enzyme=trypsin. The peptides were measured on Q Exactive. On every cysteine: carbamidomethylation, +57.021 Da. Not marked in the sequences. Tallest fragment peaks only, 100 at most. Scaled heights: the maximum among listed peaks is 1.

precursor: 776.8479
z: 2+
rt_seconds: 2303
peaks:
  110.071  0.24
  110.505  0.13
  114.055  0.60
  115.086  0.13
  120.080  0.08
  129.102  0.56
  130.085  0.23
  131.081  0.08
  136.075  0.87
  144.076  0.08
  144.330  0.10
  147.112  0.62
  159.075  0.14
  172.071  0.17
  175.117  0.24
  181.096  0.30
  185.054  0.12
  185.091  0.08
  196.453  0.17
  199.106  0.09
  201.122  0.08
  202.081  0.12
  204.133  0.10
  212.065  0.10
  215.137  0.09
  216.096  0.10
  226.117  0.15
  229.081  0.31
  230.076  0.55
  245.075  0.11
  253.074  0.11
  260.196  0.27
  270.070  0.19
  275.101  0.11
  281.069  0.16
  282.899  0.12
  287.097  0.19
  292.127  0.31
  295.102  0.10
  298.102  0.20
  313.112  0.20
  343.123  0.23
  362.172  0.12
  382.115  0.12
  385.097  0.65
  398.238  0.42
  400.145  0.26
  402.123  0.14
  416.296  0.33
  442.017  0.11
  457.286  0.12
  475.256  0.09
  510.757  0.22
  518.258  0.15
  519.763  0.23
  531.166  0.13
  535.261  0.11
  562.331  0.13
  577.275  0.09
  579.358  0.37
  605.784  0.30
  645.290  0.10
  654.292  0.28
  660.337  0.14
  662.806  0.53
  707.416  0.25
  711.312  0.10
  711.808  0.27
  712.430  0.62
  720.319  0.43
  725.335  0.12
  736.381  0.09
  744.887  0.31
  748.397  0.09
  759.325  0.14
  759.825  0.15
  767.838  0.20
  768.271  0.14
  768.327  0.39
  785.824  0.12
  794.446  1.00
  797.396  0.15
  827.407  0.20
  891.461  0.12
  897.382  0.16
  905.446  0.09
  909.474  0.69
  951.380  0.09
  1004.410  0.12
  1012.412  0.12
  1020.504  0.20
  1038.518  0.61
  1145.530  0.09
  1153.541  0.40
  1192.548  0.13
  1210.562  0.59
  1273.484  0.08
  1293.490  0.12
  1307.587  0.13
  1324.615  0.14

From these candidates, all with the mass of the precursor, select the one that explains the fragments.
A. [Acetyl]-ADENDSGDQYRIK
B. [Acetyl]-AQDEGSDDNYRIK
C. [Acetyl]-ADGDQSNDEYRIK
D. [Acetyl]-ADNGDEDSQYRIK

D, namely [Acetyl]-ADNGDEDSQYRIK.

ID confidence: 99%
Peaks accounted for: 114.055 -> b1, 129.102 -> y1-H2O, 130.085 -> y1-NH3, 136.075 -> immonium Y, 144.076 -> NG-CO internal, 147.112 -> y1, 172.071 -> NG internal, 202.081 -> DN-CO internal, 216.096 -> SQ internal, 229.081 -> b2, 230.076 -> DN internal, 245.075 -> DE internal, 260.196 -> y2, 287.097 -> DNG internal, 292.127 -> QY internal, 343.123 -> b3, 400.145 -> b4, 402.123 -> DNGD internal, 416.296 -> y3, 510.757 -> y8-H2O++, 519.763 -> y8++, 535.261 -> SQYR internal, 562.331 -> y4-NH3, 577.275 -> y9++, 579.358 -> y4, 605.784 -> y10++, 654.292 -> y11-NH3++, 662.806 -> y11++, 707.416 -> y5, 711.312 -> y12-H2O++, 711.808 -> y12-NH3++, 720.319 -> y12++, 767.838 -> precursor-H2O++, 768.327 -> precursor-NH3++, 794.446 -> y6, 891.461 -> y7-H2O, 909.474 -> y7, 1020.504 -> y8-H2O, 1038.518 -> y8, 1153.541 -> y9, 1192.548 -> y10-H2O, 1210.562 -> y10, 1293.490 -> b11, 1307.587 -> y11-NH3, 1324.615 -> y11